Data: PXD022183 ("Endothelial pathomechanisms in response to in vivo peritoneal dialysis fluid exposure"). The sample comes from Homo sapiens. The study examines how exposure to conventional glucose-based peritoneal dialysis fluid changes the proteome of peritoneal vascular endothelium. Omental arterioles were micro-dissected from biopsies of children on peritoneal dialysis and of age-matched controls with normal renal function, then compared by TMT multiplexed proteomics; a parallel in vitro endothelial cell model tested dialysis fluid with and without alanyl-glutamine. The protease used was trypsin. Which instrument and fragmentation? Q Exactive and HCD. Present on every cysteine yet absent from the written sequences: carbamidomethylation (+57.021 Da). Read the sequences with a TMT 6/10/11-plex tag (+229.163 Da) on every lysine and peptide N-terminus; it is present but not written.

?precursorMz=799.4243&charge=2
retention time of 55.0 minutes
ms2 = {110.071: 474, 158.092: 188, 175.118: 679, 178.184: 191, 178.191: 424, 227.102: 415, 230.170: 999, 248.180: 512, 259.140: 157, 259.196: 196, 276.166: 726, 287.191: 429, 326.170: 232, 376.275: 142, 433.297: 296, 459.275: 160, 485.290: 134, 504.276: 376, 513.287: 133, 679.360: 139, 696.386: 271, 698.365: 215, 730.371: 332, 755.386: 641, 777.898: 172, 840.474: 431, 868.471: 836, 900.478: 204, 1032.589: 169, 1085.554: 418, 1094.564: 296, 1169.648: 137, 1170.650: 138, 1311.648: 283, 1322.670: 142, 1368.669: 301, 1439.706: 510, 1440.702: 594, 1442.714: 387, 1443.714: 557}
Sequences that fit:
1. GPEGQGLPEVETR, high
Calculated mass: 1596.8310 Da; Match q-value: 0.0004; Protein's organism: Homo sapiens; Order taken from the database: P2-E3, G4-Q5, P8-E9, V10-E11
Marked peaks: 158.09 is y1-NH3; 175.12 is y1; 227.10 is internal PE; 230.17 is whole tag; 259.14 is y2-NH3; 259.20 is a1; 276.17 is y2; 287.19 is b1; 326.17 is internal PEV; 485.29 is a3; 504.28 is y4; 513.29 is b3; 698.37 is b5; 730.37 is y6; 755.39 is b6; 840.47 is a7; 868.47 is b7; 900.48 is y8; 1085.55 is y10; 1094.56 is b9; 1311.65 is y12; 1322.67 is b11